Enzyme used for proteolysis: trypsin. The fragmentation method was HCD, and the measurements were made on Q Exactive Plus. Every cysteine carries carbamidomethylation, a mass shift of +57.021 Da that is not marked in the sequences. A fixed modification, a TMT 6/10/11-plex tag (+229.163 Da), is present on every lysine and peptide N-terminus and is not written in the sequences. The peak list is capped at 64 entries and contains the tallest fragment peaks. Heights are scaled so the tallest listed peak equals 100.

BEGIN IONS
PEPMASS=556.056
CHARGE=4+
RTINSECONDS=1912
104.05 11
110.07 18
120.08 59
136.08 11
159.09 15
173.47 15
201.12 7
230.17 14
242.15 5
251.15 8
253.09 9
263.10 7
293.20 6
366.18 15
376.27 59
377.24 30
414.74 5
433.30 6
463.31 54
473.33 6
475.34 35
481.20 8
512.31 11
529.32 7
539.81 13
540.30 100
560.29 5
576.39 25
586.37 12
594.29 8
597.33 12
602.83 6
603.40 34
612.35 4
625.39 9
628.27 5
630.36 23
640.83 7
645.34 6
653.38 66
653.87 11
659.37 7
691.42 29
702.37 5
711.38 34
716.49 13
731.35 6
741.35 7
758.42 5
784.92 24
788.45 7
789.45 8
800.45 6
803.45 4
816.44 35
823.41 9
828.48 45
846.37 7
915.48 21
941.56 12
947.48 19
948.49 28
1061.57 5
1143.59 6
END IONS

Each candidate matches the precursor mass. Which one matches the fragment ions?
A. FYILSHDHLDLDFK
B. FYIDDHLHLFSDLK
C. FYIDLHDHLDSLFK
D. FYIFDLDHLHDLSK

FYIFDLDHLHDLSK, choice D.

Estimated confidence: 0.99
Peaks accounted for:
376.27: y1
463.31: y2
576.39: y3
691.42: y4
828.48: y5
414.74: y5²⁺
941.56: y6
539.81: y7²⁺
597.33: y8²⁺
653.87: y9²⁺
711.38: y10²⁺
784.92: y11²⁺
377.24: b1
540.30: b2
653.38: b3
800.45: b4
915.48: b5
1143.59: b7
640.83: b8²⁺
823.41: b11²⁺
702.37: y10-H2O²⁺
512.31: a2
625.39: a3
201.12: int. LS
251.15: int. HL
253.09: int. DH
263.10: int. FD
366.18: int. LDH
481.20: int. DLDH
110.07: H immonium
120.08: F immonium
136.08: Y immonium
230.17: cleaved tag